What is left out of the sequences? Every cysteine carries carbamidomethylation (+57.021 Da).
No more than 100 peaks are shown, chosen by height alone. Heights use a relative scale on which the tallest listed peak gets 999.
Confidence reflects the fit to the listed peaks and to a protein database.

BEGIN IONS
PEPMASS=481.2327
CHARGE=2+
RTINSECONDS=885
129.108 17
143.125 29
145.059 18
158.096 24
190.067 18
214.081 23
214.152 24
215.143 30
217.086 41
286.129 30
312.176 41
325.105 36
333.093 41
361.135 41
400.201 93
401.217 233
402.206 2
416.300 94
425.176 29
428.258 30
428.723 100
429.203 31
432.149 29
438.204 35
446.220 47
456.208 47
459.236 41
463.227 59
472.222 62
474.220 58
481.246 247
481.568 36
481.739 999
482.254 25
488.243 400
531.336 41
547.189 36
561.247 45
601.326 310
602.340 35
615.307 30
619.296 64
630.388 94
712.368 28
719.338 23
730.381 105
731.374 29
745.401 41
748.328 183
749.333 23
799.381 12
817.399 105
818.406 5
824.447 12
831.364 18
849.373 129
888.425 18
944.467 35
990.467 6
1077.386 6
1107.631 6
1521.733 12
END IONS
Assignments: y3 = 401.217, y4 = 488.243, y5 = 601.326, y6 = 730.381, y7 = 817.399, b2 = 145.059, b4 = 361.135, b5 = 474.220, b6 = 561.247, y1-NH3 = 158.096, y6-H2O = 712.368, y7-H2O = 799.381, y7-H2O²⁺ = 400.201, b3-H2O = 214.081, b5-H2O = 456.208, a5 = 446.220, parent-H2O²⁺ = 472.222, y7+i = 818.406
Sequences that fit:
  GSSELSPER - near certain
Modifications: none; Chemical formula: C38H64N12O17; Precursor mass error: -0.4 ppm; Intensity explained: 36%; Bond coverage: 5 of 8; Observed mass: 960.451 Da

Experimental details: Peptides were produced with trypsin as the protease.